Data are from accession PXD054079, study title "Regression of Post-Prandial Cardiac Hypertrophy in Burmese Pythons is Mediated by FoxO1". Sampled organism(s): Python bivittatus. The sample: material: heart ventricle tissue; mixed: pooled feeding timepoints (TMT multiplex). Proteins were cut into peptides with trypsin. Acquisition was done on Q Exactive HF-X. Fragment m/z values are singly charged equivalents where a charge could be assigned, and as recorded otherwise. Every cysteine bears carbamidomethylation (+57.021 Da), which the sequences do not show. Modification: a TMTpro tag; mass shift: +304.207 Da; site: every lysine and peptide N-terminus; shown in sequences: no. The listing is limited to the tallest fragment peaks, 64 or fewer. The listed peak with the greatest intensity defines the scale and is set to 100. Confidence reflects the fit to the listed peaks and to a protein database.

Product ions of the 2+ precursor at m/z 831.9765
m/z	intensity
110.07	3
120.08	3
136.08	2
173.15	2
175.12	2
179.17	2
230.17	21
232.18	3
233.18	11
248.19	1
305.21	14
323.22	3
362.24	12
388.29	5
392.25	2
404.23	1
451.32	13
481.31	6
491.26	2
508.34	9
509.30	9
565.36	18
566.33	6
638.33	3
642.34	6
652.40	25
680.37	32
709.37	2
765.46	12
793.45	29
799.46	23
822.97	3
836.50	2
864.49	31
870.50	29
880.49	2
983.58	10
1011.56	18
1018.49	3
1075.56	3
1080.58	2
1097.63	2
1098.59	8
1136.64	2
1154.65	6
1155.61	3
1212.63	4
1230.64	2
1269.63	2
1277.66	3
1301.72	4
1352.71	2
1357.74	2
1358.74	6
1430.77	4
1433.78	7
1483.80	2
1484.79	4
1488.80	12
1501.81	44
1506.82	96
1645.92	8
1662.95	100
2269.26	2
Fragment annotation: [(120.08, "imm F"), (305.21, "tag ion"), (362.24, "b1"), (451.32, "y1"), (481.31, "a2"), (508.34, "y2"), (509.30, "b2"), (565.36, "y3"), (566.33, "b3"), (652.40, "y4"), (680.37, "b4"), (765.46, "a5"), (793.45, "b5"), (799.46, "y5"), (822.97, "prec-H2O++"), (836.50, "a6"), (864.49, "b6"), (870.50, "y6"), (983.58, "y7"), (1011.56, "b7"), (1080.58, "b8-H2O"), (1097.63, "y8"), (1098.59, "b8"), (1136.64, "y9-H2O"), (1154.65, "y9"), (1155.61, "b9"), (1212.63, "b10"), (1301.72, "y10"), (1662.95, "prec")]
ID: GFGNIAFSGGK
Posterior probability: 99%
Elemental formula: C64[13C]14H121N15[15N]4O20 | Calculated monoisotopic mass: 1661.9386 Da | Protein: Fibrinogen beta chain (FGB, A0A9F2RBZ6) | Protein positions: 310-320 | Protein's organism: Python bivittatus | Precursor neutral mass: 1661.938 Da